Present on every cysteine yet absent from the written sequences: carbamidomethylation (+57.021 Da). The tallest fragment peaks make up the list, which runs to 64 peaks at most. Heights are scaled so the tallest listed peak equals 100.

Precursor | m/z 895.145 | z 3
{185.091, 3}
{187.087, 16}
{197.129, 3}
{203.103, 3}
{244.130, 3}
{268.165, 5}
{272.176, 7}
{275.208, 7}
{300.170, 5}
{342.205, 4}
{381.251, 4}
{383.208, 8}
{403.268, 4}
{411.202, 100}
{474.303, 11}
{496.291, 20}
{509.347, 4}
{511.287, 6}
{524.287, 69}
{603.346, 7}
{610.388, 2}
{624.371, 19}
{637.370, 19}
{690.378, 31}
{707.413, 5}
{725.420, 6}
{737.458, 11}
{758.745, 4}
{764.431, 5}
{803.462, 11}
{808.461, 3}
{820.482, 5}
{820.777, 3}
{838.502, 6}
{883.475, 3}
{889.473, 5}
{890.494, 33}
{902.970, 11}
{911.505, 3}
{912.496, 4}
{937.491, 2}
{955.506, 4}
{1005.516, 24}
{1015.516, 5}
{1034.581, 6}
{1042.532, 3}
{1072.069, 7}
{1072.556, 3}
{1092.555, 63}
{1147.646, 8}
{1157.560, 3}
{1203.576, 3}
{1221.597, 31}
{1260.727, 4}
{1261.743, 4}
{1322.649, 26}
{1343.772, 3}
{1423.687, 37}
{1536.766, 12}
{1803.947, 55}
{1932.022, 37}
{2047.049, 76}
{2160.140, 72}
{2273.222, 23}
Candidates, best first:
  [Gln->pyro-Glu]-QIWLIDKPGLLTTESDSLSEAQKK, probability 99%
Monoisotopic mass: 2682.4116 Da | Explained intensity: 86% | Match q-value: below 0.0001 | Species: Sordaria macrospora | Order taken from the database: Q1-W3, P8-L10
Fragment assignments:
b3	411.202
y19	2047.049
y20	2160.140
b4	524.287
y10	1092.555
y17	1803.947
y18	1932.022
y13	1423.687
y8	890.494
y11	1221.597
y6	690.378
y12	1322.649
y9	1005.516
y21	2273.222
a4	496.291
b5	637.370
y14	1536.766
y7	803.462
y4	474.303
b10	1147.646
a3	383.208
y2	275.208
y20-NH3^2	1072.069
int(IW-CO)	272.176
y5	603.346
y19-NH3^2	1015.516
int(IW)	300.170
int(PGL)	268.165
precursor-NH3^3	889.473
int(PGLL)	381.251
b11	1260.727
y3	403.268
int(DK)	244.130
int(TT)	203.103
y11-H2O	1203.576
int(TT-H2O)	185.091
b12-H2O	1343.772
a2	197.129

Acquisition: Organism of origin: Sordaria macrospora. The sample: strain: R19027 (wild type); genotype: wild type; genome: PRJNA391581; material: mycelium; time: 7 days; medium: BMM liquid medium; method: trypsin digestion, pH 8. Proteolysis was carried out with trypsin.